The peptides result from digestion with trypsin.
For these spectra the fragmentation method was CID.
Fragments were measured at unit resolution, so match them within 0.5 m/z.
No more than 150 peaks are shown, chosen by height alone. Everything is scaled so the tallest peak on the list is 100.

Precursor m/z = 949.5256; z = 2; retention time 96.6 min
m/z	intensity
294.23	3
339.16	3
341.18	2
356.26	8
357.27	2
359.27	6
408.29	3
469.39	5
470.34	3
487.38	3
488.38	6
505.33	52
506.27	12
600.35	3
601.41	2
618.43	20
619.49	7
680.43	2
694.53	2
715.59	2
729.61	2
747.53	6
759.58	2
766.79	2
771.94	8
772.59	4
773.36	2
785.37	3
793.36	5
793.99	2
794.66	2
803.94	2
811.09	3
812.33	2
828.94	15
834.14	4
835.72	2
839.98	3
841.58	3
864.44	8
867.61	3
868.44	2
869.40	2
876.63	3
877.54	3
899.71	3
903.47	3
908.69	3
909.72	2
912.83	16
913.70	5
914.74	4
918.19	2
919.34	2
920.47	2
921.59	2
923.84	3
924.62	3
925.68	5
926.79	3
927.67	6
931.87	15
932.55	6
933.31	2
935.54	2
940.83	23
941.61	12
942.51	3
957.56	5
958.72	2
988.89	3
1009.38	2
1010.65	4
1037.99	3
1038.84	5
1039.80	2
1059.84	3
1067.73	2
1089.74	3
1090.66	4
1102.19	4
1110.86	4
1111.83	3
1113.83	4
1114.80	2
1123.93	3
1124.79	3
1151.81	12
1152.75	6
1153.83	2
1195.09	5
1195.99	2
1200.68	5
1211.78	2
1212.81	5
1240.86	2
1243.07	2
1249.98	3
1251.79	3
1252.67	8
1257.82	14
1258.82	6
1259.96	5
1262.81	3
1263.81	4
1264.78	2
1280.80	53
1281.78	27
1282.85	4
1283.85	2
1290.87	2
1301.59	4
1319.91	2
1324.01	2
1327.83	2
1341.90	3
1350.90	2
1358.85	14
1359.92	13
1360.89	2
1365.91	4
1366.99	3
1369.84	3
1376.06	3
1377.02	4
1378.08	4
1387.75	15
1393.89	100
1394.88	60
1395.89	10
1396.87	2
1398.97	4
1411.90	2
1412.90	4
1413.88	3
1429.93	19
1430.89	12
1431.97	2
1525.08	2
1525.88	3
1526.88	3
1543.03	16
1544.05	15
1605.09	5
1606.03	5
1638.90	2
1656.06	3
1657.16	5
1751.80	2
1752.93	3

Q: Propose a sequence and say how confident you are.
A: (+57.02)-NAIIATGSRPIEIPNFK
Posterior probability: 90%

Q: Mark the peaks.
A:
294.23 y2
408.29 y3
505.33 y4
618.43 y5
747.53 y6
957.56 y8
1113.83 y9
1200.68 y10
1257.82 y11
1358.85 y12
1429.93 y13
1543.03 y14
771.94 y14²⁺
1656.06 y15
828.94 y15²⁺
356.26 b3
469.39 b4
1151.81 b11
1280.80 b12
1393.89 b13
1605.09 b15
487.38 y4-H2O
488.38 y4-NH3
1411.90 y13-H2O
1412.90 y13-NH3
680.43 b7-H2O
1262.81 b12-H2O
1263.81 b12-NH3
1365.91 a13
940.83 precursor-H2O²⁺
357.27 b3 13C
506.27 y4 13C
619.49 y5 13C
958.72 y8 13C
1114.80 y9 13C
1152.75 b11 13C
1258.82 y11 13C
1264.78 b12-NH3 13C
1281.78 b12 13C
1359.92 y12 13C
1394.88 b13 13C
1413.88 y13-NH3 13C
1430.89 y13 13C
1544.05 y14 13C
1606.03 b15 13C

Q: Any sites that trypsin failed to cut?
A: Zero missed sites.